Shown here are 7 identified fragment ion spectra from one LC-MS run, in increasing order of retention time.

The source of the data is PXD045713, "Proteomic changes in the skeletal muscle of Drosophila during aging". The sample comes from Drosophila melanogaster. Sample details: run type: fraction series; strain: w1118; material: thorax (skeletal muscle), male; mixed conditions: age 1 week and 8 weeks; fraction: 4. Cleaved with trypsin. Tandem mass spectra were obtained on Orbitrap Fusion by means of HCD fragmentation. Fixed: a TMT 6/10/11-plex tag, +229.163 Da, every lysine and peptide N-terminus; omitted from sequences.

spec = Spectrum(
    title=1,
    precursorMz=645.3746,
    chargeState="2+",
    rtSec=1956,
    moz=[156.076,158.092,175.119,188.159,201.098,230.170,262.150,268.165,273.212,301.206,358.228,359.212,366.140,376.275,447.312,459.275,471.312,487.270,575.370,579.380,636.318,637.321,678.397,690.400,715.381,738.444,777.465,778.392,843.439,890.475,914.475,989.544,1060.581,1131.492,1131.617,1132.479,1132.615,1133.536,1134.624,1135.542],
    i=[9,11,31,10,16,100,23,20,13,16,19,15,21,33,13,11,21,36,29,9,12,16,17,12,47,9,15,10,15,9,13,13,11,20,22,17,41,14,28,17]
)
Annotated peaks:
376.275 → y1
447.312 → y2
575.370 → y3
690.400 → y4
989.544 → y7
301.206 → b1
358.228 → b2
487.270 → b3
715.381 → b5
843.439 → b6
914.475 → b7
273.212 → a1
459.275 → a3
230.170 → whole tag
Sequence: AGEIDQAK [very strong]
PTMs: only the fixed ones
Elemental formula: C50[13C]8H98N12[15N]2O18
Precursor error: -3.6 ppm

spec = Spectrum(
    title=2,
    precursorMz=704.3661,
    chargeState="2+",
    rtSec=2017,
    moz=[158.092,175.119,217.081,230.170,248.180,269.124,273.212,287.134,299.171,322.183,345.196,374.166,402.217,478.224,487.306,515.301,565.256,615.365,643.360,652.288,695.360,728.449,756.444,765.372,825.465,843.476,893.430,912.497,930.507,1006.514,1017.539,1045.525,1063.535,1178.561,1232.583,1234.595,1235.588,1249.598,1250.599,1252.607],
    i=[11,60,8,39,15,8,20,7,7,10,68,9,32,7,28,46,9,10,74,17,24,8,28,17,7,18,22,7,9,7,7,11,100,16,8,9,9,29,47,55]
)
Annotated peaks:
175.119 → y1
478.224 → y4
565.256 → y5
652.288 → y6
765.372 → y7
893.430 → y8
1006.514 → y9
1063.535 → y10
345.196 → b1
402.217 → b2
515.301 → b3
643.360 → b4
756.444 → b5
843.476 → b6
930.507 → b7
1017.539 → b8
158.092 → y1-17
287.134 → y2-17
374.166 → y3-17
1045.525 → y10-18
825.465 → b6-18
912.497 → b7-18
487.306 → a3
615.365 → a4
728.449 → a5
695.360 → prec-18^2
217.081 → int SE
299.171 → int GIQ
230.170 → whole tag
Sequence: DGIQLSSSSER [very strong]
PTMs: only the fixed ones
Elemental formula: C54[13C]4H99N16[15N]O23
Precursor error: -2.0 ppm

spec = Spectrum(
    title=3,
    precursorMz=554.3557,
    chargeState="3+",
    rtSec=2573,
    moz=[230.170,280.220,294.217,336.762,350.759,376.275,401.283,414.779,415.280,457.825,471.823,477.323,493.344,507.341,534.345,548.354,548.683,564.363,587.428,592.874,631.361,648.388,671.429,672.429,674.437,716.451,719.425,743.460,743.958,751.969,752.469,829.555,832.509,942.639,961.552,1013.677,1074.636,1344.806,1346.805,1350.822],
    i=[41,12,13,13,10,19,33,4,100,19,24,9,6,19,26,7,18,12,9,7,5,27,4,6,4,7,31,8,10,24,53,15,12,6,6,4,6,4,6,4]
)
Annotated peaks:
376.275 → y1
477.323 → y2
534.345 → y3
648.388 → y4
719.425 → y5
832.509 → y6
961.552 → y7
1074.636 → y8
587.428 → b1
294.217 → b1^2
350.759 → b2^2
829.555 → b3
415.280 → b3^2
942.639 → b4
471.823 → b4^2
1013.677 → b5
507.341 → b5^2
564.363 → b6^2
592.874 → b7^2
631.361 → y4-17
548.354 → prec-18^3
548.683 → prec-17^3
230.170 → whole tag
Sequence: KLEIANGTK [very strong]
PTMs: only the fixed ones
Elemental formula: C66[13C]12H136N15[15N]3O20
Precursor error: -2.4 ppm

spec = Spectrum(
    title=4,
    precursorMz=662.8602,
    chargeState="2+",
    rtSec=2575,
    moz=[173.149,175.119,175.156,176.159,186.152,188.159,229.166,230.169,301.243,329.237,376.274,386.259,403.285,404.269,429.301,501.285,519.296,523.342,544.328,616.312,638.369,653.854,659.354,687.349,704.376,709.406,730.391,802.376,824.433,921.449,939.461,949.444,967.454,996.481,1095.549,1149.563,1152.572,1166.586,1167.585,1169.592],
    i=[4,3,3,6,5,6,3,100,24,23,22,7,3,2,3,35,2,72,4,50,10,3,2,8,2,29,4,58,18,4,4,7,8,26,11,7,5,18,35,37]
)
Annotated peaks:
376.274 → y1
523.342 → y2
638.369 → y3
709.406 → y4
824.433 → y5
939.461 → y6
996.481 → y7
329.237 → b1
386.259 → b2
501.285 → b3
616.312 → b4
687.349 → b5
802.376 → b6
949.444 → b7
921.449 → y6-18
301.243 → a1
659.354 → a5
653.854 → prec-18^2
230.169 → whole tag
Sequence: VGDDADFK [very strong]
PTMs: only the fixed ones
Elemental formula: C53[13C]8H95N11[15N]2O19
Precursor error: -1.3 ppm

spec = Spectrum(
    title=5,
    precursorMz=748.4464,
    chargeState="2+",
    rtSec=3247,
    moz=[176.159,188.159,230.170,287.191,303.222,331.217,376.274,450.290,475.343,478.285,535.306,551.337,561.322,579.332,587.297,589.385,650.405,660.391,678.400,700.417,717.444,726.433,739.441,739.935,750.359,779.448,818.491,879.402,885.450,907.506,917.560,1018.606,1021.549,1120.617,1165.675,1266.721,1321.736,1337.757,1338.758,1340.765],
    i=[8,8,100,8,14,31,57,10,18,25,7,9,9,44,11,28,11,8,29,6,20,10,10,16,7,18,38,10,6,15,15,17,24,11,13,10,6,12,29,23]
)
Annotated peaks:
376.274 → y1
475.343 → y2
589.385 → y3
717.444 → y4
818.491 → y5
917.560 → y6
1018.606 → y7
1165.675 → y8
331.217 → b1
478.285 → b2
579.332 → b3
678.400 → b4
779.448 → b5
907.506 → b6
1021.549 → b7
1120.617 → b8
700.417 → y4-17
561.322 → b3-18
660.391 → b4-18
303.222 → a1
450.290 → a2
551.337 → a3
650.405 → a4
739.441 → prec-18^2
739.935 → prec-17^2
230.170 → whole tag
Sequence: TFTVTQNVK [very strong]
PTMs: only the fixed ones
Elemental formula: C62[13C]8H116N14[15N]2O19
Precursor error: -2.0 ppm

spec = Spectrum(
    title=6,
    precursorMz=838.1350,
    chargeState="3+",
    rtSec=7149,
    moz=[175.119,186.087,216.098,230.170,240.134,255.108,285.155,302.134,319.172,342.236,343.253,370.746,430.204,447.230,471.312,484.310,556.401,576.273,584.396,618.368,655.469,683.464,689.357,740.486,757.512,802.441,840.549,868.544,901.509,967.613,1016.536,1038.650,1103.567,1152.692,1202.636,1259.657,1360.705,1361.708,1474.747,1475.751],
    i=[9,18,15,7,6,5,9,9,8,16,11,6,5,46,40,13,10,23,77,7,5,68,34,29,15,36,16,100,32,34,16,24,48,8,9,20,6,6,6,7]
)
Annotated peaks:
175.119 → y1
319.172 → y3
447.230 → y5
576.273 → y6
689.357 → y7
802.441 → y8
901.509 → y9
1016.536 → y10
1103.567 → y11
1202.636 → y12
1259.657 → y13
1360.705 → y14
1474.747 → y15
343.253 → b1
471.312 → b2
584.396 → b3
683.464 → b4
740.486 → b5
868.544 → b6
967.613 → b7
1038.650 → b8
1152.692 → b9
430.204 → y5-17
556.401 → a3
655.469 → a4
840.549 → a6
186.087 → int GQ
216.098 → int NT
285.155 → int VGQ
302.134 → int VSD
230.170 → whole tag
1361.708 → y14 isotope
1475.751 → y15 isotope
Sequence: LQLVGQVANTGVSDVILEGAGSR [very strong]
PTMs: only the fixed ones
Elemental formula: C105[13C]4H187N30[15N]O36
Precursor error: -1.1 ppm

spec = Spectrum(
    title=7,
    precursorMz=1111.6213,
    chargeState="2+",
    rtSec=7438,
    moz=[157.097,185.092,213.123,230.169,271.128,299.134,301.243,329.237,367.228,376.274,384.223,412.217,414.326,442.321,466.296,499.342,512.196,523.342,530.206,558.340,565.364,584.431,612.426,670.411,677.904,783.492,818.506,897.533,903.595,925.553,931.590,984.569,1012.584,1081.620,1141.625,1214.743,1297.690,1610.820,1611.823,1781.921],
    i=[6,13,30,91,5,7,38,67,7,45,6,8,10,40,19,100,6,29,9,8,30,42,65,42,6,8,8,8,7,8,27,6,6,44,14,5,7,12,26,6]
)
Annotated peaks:
376.274 → y1
523.342 → y2
670.411 → y3
783.492 → y4
897.533 → y5
984.569 → y6
1081.620 → y7
1297.690 → y9
1610.820 → y12
329.237 → b1
442.321 → b2
499.342 → b3
612.426 → b4
925.553 → b7
1012.584 → b8
1141.625 → b9
301.243 → a1
414.326 → a2
584.431 → a4
157.097 → int PS-28
185.092 → int PS
299.134 → int PSN
412.217 → int PSNI
530.206 → int PSESE
230.169 → whole tag
Sequence: VIGLPSESEPSNIFFK [very strong]
PTMs: only the fixed ones
Elemental formula: C98[13C]8H166N20[15N]2O29
Precursor error: -5.4 ppm